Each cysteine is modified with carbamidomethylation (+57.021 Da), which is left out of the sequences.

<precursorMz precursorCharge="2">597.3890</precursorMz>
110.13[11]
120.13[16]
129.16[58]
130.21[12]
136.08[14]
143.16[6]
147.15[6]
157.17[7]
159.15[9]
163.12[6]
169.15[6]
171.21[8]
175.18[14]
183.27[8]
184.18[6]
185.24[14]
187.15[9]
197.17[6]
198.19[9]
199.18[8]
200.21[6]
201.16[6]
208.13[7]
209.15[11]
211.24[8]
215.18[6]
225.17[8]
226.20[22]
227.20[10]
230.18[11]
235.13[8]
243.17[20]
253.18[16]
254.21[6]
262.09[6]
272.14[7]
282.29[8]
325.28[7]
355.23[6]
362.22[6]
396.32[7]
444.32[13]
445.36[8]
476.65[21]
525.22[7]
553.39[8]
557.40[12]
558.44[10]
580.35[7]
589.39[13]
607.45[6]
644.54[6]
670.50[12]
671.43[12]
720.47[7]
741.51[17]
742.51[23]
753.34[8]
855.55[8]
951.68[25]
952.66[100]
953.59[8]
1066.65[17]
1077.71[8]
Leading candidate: KNPLAILGVLR
Confidence in the match: 0.99
Chemical formula: C55H100N16O13; Share of listed intensity explained: 23%; Bonds covered: 6 of 10; Stretches of unproven order: K1-N2, P3-L4, G8-L10
Interpreted peaks:
110.13[11] ?
120.13[16] ?
129.16[58] ?
130.21[12] ?
136.08[14] ?
143.16[6] ?
147.15[6] ?
157.17[7] y(1)-18
159.15[9] ?
163.12[6] ?
169.15[6] ?
171.21[8] ?
175.18[14] y(1)
183.27[8] ?
184.18[6] ?
185.24[14] ?
187.15[9] ?
197.17[6] ?
198.19[9] ?
199.18[8] ?
200.21[6] ?
201.16[6] ?
208.13[7] ?
209.15[11] ?
211.24[8] ?
215.18[6] a(2)
225.17[8] b(2)-18
226.20[22] b(2)-17
227.20[10] ?
230.18[11] ?
235.13[8] ?
243.17[20] b(2)
253.18[16] ?
254.21[6] ?
262.09[6] ?
272.14[7] ?
282.29[8] ?
325.28[7] ?
355.23[6] ?
362.22[6] ?
396.32[7] ?
444.32[13] y(4)
445.36[8] ?
476.65[21] y(9)(2+)
525.22[7] ?
553.39[8] ?
557.40[12] y(5)
558.44[10] ?
580.35[7] ?
589.39[13] ?
607.45[6] ?
644.54[6] ?
670.50[12] y(6)
671.43[12] ?
720.47[7] ?
741.51[17] y(7)
742.51[23] ?
753.34[8] ?
855.55[8] ?
951.68[25] y(9)
952.66[100] ?
953.59[8] ?
1066.65[17] ?
1077.71[8] ?

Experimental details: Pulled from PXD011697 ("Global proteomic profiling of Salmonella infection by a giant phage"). Experimental condition: organism: Salmonella enterica serovar Typhimurium; material: cells; medium: M9CA medium with glucose. Digestion was done with trypsin. Mass spectrometer used: Orbitrap Fusion Lumos. Expect fragment mass errors of up to 0.5 m/z.